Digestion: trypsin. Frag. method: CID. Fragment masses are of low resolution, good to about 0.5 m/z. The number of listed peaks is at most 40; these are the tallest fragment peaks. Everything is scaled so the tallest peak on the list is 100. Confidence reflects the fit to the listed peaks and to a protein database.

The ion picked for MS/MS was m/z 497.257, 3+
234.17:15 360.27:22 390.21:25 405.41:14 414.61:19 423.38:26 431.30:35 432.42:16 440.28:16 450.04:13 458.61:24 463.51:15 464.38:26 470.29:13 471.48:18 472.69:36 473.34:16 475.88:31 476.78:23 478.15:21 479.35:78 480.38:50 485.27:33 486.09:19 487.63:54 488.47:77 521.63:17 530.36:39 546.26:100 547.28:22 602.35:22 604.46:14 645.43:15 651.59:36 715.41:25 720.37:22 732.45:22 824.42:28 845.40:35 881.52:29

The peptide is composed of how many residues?
The peptide has 14 residues.

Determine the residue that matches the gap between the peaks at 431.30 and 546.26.
Subtraction gives 114.96, which matches the residue mass of aspartate (D) (115.03).

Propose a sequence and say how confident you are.
#1 TSDKVSLNVDAANR	99%

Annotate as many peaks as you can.
y3 at 360.27 | y4 at 431.30 | y5 at 546.26 | y6 at 645.43 | y12^2 at 651.59 | b8 at 845.40 | b8^2 at 423.38 | b9^2 at 472.69 | y5+i at 547.28

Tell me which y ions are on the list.
y3, y4, y5, y6 and y12.

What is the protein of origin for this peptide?
Alanine--tRNA ligase (alaS, A0A1M5ZIY5, Butyrivibrio fibrisolvens), residues 551 to 564.

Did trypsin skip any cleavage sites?
1, on the C-terminal side of K4.